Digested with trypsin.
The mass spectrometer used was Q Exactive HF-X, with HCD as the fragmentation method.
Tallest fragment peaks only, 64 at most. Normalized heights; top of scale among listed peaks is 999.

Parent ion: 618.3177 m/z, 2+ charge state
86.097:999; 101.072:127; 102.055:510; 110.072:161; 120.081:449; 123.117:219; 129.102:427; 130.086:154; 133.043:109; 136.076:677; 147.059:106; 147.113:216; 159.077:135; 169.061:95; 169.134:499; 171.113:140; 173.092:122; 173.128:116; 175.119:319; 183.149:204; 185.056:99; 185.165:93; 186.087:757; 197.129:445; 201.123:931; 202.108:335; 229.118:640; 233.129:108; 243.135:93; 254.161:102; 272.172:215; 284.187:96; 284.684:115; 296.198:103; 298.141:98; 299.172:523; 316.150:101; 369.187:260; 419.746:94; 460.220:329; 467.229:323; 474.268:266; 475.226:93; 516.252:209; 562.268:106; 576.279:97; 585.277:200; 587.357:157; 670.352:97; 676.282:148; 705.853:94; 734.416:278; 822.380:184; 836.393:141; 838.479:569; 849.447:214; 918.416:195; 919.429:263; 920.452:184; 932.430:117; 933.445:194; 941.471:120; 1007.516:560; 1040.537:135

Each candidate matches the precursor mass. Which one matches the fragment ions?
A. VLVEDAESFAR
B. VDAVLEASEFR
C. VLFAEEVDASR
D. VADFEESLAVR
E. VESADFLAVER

Option E.

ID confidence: near certain
Marked peaks: y1 +R 175.119, y4 +AVE 474.268, y5 +L 587.357, y6 +F 734.416, y7 +D 849.447, y9 +SA 1007.516, b2 +VE 229.118, b3 +S 316.150, b3-H2O 298.141, a2 201.123, Imm-L/I 86.097, Imm-E 102.055, Imm-F 120.081